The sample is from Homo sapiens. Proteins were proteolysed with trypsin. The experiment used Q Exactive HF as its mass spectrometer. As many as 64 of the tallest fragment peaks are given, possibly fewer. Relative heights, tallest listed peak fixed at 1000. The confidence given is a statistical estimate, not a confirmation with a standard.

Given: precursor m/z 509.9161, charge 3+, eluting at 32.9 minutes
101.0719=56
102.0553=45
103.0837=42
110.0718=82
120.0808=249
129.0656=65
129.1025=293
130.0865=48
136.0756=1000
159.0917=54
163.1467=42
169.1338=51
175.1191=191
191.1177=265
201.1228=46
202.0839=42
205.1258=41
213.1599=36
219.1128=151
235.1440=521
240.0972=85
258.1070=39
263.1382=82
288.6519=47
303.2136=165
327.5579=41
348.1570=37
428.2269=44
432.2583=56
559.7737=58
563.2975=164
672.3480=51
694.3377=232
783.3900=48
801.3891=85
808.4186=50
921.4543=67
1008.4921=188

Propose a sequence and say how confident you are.
1) YVEQSNLMMEKR (99%)

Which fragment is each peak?
175.1191 [y1], 303.2136 [y2], 432.2583 [y3], 563.2975 [y4], 694.3377 [y5], 921.4543 [y7], 1008.4921 [y8], 263.1382 [b2], 559.7737 [y9-H2O++], 235.1440 [a2], 202.0839 [internal-SN], 240.0972 [internal-EQ-H2O], 258.1070 [internal-EQ], 101.0719 [immonium Q], 102.0553 [immonium E], 136.0756 [immonium Y]

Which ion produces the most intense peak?
m/z 136.0756 = immonium Y; the immonium ion of tyrosine.